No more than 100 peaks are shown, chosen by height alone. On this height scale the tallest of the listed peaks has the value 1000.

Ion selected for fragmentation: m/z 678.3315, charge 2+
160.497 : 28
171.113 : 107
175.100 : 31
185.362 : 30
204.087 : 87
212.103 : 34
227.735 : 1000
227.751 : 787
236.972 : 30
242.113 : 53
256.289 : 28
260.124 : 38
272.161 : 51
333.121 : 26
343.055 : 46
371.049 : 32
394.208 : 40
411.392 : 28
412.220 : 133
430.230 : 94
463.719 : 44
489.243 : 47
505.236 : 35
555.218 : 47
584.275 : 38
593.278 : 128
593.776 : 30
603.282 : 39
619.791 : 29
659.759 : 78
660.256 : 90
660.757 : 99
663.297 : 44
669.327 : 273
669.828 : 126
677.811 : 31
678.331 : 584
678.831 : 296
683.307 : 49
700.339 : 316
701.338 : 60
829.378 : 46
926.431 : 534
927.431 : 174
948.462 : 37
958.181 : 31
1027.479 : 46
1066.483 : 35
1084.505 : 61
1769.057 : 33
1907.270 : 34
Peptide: VATGTPEPNGGGGNK (secure)
Modifications: none
Monoisotopic mass: 1354.6477 Da
Mass error: +0.5 ppm
Bonds covered: 8 of 14
Precursor neutral mass: 1354.648 Da
Order taken from the database: V1-A2, G10-K15
Explained peaks: {"489.24": "y6", "603.28": "y7", "700.34": "y8", "829.38": "y9", "926.43": "y10", "463.72": "y10++", "1027.48": "y11", "1084.51": "y12", "593.28": "y13++", "171.11": "b2", "272.16": "b3", "430.23": "b5", "683.31": "y8-NH3", "505.24": "y11-H2O++", "1066.48": "y12-H2O", "584.28": "y13-H2O++", "619.79": "y14-H2O++", "412.22": "b5-H2O", "669.33": "p-H2O++", "678.33": "p++", "212.10": "int. PN", "242.11": "int. TGT-H2O", "260.12": "int. TGT", "593.78": "y13++ isotope", "669.83": "p-H2O++ isotope", "678.83": "p++ isotope", "701.34": "y8 isotope", "927.43": "y10 isotope"}

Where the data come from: The peptides result from digestion with trypsin. The fragmentation method was HCD.